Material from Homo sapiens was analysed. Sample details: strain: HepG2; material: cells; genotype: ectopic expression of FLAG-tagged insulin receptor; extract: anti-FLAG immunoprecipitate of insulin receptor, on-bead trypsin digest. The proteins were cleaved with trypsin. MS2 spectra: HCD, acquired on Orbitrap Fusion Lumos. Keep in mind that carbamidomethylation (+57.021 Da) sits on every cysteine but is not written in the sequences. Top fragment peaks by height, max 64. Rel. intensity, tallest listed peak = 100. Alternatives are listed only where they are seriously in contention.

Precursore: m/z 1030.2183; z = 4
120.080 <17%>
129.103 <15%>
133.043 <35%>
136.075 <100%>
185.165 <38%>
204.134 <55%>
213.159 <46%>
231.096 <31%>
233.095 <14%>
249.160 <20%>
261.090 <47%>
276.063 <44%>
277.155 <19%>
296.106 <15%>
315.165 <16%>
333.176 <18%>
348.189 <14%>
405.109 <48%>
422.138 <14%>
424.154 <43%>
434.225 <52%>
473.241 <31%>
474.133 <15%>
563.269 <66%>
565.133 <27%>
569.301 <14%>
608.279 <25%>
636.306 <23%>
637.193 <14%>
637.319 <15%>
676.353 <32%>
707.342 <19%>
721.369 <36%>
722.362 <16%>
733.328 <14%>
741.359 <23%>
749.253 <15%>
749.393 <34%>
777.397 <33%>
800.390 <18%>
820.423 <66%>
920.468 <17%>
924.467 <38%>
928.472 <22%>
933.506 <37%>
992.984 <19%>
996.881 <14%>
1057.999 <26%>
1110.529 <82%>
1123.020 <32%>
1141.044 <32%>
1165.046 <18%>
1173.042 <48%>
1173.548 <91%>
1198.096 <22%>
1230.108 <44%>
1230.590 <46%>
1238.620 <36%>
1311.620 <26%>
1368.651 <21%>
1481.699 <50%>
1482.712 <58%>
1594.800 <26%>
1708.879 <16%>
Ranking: {"LVMEYLAICDECYITEMEM(+15.99)LLNEKGEFTIETEGK": "55%", "LVMEYLAICDECYITEM(+15.99)EMLLNEKGEFTIETEGK": "45%"}
Organism: Homo sapiens | Observed mass: 4116.844 Da
Ion assignments under the best match:
m/z 120.080: imm F
m/z 129.103: y1-H2O
m/z 133.043: imm C(cam)
m/z 136.075: imm Y
m/z 185.165: a2
m/z 204.134: y2
m/z 213.159: b2
m/z 231.096: internal-TE
m/z 233.095: internal-ME-CO
m/z 249.160: internal-YL-CO
m/z 261.090: internal-ME
m/z 276.063: internal-CD
m/z 277.155: internal-YL
m/z 315.165: y3-H2O
m/z 333.176: y3
m/z 348.189: internal-YLA
m/z 405.109: internal-CDE
m/z 424.154: internal-MEY
m/z 434.225: y4
m/z 473.241: b4
m/z 563.269: y5
m/z 565.133: internal-CDEC
m/z 636.306: b5
m/z 676.353: y6
m/z 741.359: y13(2+)
m/z 749.393: b6
m/z 777.397: y7
m/z 820.423: b7
m/z 924.467: y8
m/z 933.506: b8
m/z 1057.999: y18(2+)
m/z 1110.529: y10
m/z 1141.044: y20-CH4SO(2+)
m/z 1173.042: y20(2+)
m/z 1173.548: y20(2+) iso1
m/z 1238.620: y11
m/z 1481.699: y13
m/z 1482.712: y13 iso1
m/z 1594.800: y14